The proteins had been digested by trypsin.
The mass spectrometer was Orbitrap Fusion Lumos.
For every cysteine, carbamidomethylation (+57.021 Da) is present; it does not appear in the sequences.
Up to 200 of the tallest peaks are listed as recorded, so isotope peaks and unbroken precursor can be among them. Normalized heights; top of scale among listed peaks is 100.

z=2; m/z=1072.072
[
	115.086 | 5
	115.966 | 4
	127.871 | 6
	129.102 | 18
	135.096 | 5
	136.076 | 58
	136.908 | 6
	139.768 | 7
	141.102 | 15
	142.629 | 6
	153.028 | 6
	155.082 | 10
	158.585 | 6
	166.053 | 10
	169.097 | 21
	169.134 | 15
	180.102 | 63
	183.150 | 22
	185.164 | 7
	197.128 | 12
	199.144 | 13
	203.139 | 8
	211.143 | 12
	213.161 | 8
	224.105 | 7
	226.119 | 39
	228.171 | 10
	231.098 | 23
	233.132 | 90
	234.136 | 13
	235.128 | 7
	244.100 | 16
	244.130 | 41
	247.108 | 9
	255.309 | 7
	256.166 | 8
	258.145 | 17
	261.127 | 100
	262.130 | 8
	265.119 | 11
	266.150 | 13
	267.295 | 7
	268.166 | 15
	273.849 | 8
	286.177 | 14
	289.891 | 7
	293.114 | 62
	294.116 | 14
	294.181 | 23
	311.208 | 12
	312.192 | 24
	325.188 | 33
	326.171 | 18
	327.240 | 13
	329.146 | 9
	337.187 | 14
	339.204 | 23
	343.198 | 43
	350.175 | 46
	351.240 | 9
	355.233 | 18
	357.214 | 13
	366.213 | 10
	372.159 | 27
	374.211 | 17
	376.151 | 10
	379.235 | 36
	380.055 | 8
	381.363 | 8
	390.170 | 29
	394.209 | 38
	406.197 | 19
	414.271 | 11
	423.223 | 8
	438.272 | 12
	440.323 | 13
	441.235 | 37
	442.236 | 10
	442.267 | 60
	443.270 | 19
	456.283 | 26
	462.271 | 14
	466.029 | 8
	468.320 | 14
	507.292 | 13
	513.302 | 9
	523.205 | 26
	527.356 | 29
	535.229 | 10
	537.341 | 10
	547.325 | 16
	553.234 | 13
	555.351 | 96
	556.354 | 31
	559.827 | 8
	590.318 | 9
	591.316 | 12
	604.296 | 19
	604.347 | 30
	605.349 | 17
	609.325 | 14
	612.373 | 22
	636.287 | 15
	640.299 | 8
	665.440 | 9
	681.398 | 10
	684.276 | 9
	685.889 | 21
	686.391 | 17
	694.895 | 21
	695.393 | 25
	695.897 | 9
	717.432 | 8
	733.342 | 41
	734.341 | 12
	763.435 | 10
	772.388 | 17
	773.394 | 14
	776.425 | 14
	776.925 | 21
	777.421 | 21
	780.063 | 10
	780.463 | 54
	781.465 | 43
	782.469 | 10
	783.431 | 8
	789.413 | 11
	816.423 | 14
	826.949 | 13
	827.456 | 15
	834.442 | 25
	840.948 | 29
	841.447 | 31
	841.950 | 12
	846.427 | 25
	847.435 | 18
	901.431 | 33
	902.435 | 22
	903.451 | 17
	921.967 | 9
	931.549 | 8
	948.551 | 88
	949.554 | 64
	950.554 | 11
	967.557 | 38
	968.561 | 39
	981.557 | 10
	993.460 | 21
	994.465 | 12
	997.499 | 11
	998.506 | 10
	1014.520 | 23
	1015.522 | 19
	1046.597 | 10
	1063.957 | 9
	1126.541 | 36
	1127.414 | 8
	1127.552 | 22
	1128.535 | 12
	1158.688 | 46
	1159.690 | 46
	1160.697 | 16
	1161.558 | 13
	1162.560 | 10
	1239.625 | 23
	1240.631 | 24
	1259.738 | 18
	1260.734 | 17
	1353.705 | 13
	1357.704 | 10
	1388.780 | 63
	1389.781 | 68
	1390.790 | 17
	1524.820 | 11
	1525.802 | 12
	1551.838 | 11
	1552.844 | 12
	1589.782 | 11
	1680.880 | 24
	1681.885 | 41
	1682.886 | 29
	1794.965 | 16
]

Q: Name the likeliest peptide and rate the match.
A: DKVVIGPAPAPITEYELM(ox)IA
Probability correct: 0.99

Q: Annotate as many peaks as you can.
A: 136.076 is imm(Y), 203.139 is y2, 226.119 is b2-H2O, 244.130 is b2, 266.150 is internal-PAP, 268.166 is internal-IGP, 286.177 is y3-CH4SO, 294.181 is internal-PIT-H2O, 312.192 is internal-PIT, 325.188 is b3-H2O, 326.171 is b3-NH3, 327.240 is internal-KVV, 337.187 is internal-PAPA, 339.204 is internal-IGPA, 343.198 is b3, 350.175 is y3, 372.159 is internal-ELM(ox)-H2O, 374.211 is internal-LM(ox)I, 379.235 is internal-PAPI, 390.170 is internal-ELM(ox), 406.197 is internal-YEL, 414.271 is a4, 440.323 is internal-KVVI, 441.235 is internal-PITE, 442.236 is internal-PITE+i, 442.267 is b4, 443.270 is b4+i, 523.205 is internal-TEYE, 527.356 is a5, 537.341 is b5-H2O, 547.325 is internal-PAPAPI, 553.234 is internal-YELM(ox), 555.351 is b5, 556.354 is b5+i, 604.296 is internal-PITEY, 609.325 is internal-PAPITE, 612.373 is b6, 685.889 is b14-H2O(2+), 686.391 is b14-H2O(2+)+i, 694.895 is b14(2+), 695.393 is b14(2+)+i, 695.897 is b14(2+)+2i, 733.342 is internal-PITEYE, 734.341 is internal-PITEYE+i, 763.435 is b8-NH3, 776.425 is b15(2+), 776.925 is b15(2+)+i, 777.421 is b15(2+)+2i, 780.463 is b8, 781.465 is b8+i, 782.469 is b8+2i, 840.948 is b16(2+), 841.447 is b16(2+)+i, 841.950 is b16(2+)+2i, 948.551 is b10, 949.554 is b10+i, 950.554 is b10+2i, 1158.688 is b12, 1159.690 is b12+i, 1160.697 is b12+2i, 1259.738 is b13, 1260.734 is b13+i, 1388.780 is b14, 1389.781 is b14+i, 1390.790 is b14+2i, 1551.838 is b15, 1552.844 is b15+i, 1680.880 is b16, 1681.885 is b16+i, 1682.886 is b16+2i

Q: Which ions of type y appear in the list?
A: y2 and y3.

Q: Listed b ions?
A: b2, b3, b4, b5, b6, b8, b10, b12, b13, b14, b15 and b16.

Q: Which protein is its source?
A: Peptidase (CTM53_11045, A0AAJ3RRA0), residues 421 to 440; the same sequence is also encoded elsewhere (other genes: 7).

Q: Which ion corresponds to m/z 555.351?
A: m/z 555.351 corresponds to b5, i.e. the first 5 residues (DKVVI), charge 1+.